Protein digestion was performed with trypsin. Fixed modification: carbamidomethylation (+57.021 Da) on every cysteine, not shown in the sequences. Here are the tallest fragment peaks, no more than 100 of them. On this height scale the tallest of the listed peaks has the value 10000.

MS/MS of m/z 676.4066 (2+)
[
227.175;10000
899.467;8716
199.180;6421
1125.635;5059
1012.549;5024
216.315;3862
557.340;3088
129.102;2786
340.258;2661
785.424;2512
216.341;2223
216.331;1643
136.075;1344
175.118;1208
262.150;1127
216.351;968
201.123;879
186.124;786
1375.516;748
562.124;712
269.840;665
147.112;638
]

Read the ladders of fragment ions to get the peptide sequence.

Taking the precursor at m/z 676.4066 with its charge of 2+, we get a neutral mass of 1350.799 Da.

y series (read from the C-terminus; start 19.018, water plus a proton):
y1 175.118: +156.100 = R
y2 262.150: +87.032 = S
y 557.340: +295.190 = an unassigned stretch
y 785.424: +228.084 = a gap that may be M + P, or N + N (this step gives no order)
y 899.467: +114.043 = N
y 1012.549: +113.082 = L/I
y 1125.635: +113.086 = L/I
Between the last y ion and the whole peptide (MH+): 226.17 = perhaps L/I + L/I

b ions, from the N-terminus, starting at a proton (1.007):
b2 227.175: +226.168 = perhaps L/I + L/I
b3 340.258: +113.083 = L/I

Sequence with mass gaps: (226.168 Da)LLN(228.084 Da)(295.190 Da)SR. L is written for L/I.

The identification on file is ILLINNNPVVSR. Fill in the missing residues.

The gap of 226.168 is IL, calculated 226.168.
The gap of 228.084 is NN, calculated 228.086.
The gap of 295.190 is PVV, calculated 295.190.
Whole peptide: calculated 1350.798 Da, measured 1350.799.

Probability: 0.99
Peak assignments: y1 at 175.118, a2 at 199.180, b2 at 227.175, y2 at 262.150, b3 at 340.258, y5 at 557.340, y7 at 785.424, y8 at 899.467, y9 at 1012.549, y10 at 1125.635